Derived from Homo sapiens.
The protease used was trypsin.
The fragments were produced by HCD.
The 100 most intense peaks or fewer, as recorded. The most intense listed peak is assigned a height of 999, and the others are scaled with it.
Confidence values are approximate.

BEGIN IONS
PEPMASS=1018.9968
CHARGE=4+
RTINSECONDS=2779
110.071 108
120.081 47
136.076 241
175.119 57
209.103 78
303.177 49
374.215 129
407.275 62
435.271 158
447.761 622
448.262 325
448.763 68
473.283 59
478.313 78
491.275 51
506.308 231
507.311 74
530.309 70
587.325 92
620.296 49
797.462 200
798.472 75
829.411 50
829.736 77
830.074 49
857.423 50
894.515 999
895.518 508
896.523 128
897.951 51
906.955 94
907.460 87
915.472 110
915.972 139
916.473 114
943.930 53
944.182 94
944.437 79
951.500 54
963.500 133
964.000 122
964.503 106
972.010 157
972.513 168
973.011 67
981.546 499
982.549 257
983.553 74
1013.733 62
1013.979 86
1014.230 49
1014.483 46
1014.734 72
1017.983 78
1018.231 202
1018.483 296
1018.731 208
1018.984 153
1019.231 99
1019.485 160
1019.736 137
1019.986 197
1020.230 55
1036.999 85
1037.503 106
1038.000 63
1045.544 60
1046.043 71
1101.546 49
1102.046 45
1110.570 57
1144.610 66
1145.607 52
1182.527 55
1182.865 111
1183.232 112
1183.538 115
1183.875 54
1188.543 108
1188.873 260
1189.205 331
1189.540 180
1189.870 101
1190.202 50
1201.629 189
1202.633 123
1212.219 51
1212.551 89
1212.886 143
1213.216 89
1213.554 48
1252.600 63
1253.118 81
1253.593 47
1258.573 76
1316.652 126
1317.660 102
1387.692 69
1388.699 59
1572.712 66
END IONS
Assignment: [Acetyl]-ALIHAPPQRPQDDYSVLFEDTSYADGYSPPLNVAQR
How sure: 90%
Lower-ranked matches: none
Formula: C182H270N48O59; Matched intensity: 51%; Backbone bonds with an ion: 12 of 35; Order not fixed by the main ion series: A1-Y23, P30-L31
Assignments: 110.071 [imm. H]; 120.081 [imm. F]; 136.076 [imm. Y]; 175.119 [y1]; 209.103 [internal HA]; 303.177 [y2]; 374.215 [y3]; 435.271 [internal LIHA]; 447.761 [y8 2+]; 448.262 [y8 2+ iso1]; 448.763 [y8 2+ iso2]; 473.283 [y4]; 491.275 [y9 2+]; 530.309 [b5-H2O]; 587.325 [y5]; 797.462 [y7]; 798.472 [y7 iso1]; 857.423 [b15-H2O 2+]; 894.515 [y8]; 895.518 [y8 iso1]; 896.523 [y8 iso2]; 906.955 [b16-H2O 2+]; 907.460 [b16-H2O 2+ iso1]; 963.500 [b17-H2O 2+]; 964.000 [b17-H2O 2+ iso1]; 964.503 [b17-H2O 2+ iso2]; 981.546 [y9]; 982.549 [y9 iso1]; 983.553 [y9 iso2]; 1014.734 [precursor-NH3 4+]; 1101.546 [b19-H2O 2+]; 1102.046 [b19-H2O 2+ iso1]; 1144.610 [y10]; 1145.607 [y10 iso1]; 1201.629 [y11]; 1202.633 [y11 iso1]; 1316.652 [y12]; 1317.660 [y12 iso1]; 1387.692 [y13]; 1388.699 [y13 iso1]